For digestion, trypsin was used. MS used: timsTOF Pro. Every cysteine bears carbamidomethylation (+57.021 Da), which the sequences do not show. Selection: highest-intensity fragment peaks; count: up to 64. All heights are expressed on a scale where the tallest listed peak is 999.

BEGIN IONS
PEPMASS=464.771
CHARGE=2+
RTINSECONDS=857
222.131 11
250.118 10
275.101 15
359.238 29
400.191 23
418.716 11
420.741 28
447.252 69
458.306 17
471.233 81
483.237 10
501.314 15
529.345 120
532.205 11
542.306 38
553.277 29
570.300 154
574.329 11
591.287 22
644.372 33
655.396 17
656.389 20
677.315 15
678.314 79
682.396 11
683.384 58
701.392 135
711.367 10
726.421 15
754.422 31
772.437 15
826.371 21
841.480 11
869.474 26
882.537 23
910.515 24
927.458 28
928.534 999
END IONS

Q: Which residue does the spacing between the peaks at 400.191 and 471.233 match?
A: Observed difference: 71.042. Matching residue: alanine (A). Residue mass: 71.037.

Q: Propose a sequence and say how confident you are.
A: ARGDAVIAR
P(correct): 99%
Runners-up: none found

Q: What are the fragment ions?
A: precursor at 928.534, b(6) at 570.300, y(7) at 701.392, y(5) at 529.345, b(5) at 471.233, b(7) at 683.384, a(6) at 542.306, y(6) at 644.372, b(8) at 754.422, y(3) at 359.238, b(6)-NH3 at 553.277, y(8)-NH3 2+ at 420.741, b(4) at 400.191, y(4) at 458.306, a(8) at 726.421

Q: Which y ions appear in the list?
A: y3, y4, y5, y6 and y7.